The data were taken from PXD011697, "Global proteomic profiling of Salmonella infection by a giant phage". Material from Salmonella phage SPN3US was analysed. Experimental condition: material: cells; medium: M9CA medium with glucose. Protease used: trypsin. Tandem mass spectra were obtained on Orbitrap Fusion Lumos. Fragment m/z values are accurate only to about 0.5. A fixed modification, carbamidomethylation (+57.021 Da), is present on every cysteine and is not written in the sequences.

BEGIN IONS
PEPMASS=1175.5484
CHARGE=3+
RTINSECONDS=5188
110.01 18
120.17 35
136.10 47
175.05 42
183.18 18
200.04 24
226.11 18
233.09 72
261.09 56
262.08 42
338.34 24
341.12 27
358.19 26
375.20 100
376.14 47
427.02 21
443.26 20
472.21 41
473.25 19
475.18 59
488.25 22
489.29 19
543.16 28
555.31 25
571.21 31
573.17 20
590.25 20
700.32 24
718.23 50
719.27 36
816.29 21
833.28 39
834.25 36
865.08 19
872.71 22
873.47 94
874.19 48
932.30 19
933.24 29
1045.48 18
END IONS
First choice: LFNLLENNQSQSNGGYPPYN(+0.98)VELVDENHYR
Est. probability: 20%
Competing matches: LFNLLENNQSQSN(+0.98)GGYPPYNVELVDENHYR (20%); LFN(+0.98)LLENNQSQSNGGYPPYNVELVDENHYR (15%); LFNLLENNQSQSNGGYPPYNVELVDEN(+0.98)HYR (15%)
The peaks do not settle the modification site.
Assignments (top candidate): 175.05 is y1+, 475.18 is y3+, 718.23 is y5+, 833.28 is y6+, 932.30 is y7+, 1045.48 is y8+, 873.47 is y14++, 261.09 is b2+, 375.20 is b3+, 488.25 is b4+, 571.21 is y4-H2O+, 700.32 is y5-H2O+, 816.29 is y6-NH3+, 358.19 is b3-NH3+, 233.09 is a2+, 110.01 is imm(H), 120.17 is imm(F), 136.10 is imm(Y)